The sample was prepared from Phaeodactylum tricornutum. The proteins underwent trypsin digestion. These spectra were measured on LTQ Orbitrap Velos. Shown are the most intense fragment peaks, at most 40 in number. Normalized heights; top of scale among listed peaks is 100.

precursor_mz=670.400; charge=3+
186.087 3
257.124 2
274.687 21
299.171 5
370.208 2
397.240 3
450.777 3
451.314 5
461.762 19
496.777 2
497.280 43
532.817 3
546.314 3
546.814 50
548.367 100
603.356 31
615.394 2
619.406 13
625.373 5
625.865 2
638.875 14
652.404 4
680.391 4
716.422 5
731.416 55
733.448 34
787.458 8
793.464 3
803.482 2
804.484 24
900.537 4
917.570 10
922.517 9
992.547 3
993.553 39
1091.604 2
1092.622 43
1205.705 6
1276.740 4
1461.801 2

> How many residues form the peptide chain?
A total of 13 residues.

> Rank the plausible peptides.
(+304.21)-FVELEAVLANAPK(+304.21) (0.99)

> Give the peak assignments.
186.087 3 internal-AN
257.124 2 internal-ANA
274.687 21 y2 2+
299.171 5 internal-LAN
370.208 2 internal-LANA
397.240 3 unknown
450.777 3 y6-NH3 2+
451.314 5 y1
461.762 19 unknown
496.777 2 unknown
497.280 43 unknown
532.817 3 unknown
546.314 3 unknown
546.814 50 unknown
548.367 100 y2
603.356 31 unknown
615.394 2 unknown
619.406 13 y3
625.373 5 unknown
625.865 2 unknown
638.875 14 unknown
652.404 4 unknown
680.391 4 b3
716.422 5 y4-NH3
731.416 55 unknown
733.448 34 y4
787.458 8 y5-NH3
793.464 3 b4
803.482 2 unknown
804.484 24 y5
900.537 4 y6-NH3
917.570 10 y6
922.517 9 b5
992.547 3 unknown
993.553 39 b6
1091.604 2 unknown
1092.622 43 b7
1205.705 6 b8
1276.740 4 b9
1461.801 2 b11

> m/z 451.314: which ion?
m/z 451.314, ion y1, the last residue (K), charge 1+.

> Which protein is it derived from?
Uncharacterized protein (PHATRDRAFT_34270, B7FVK0), residues 148 to 160.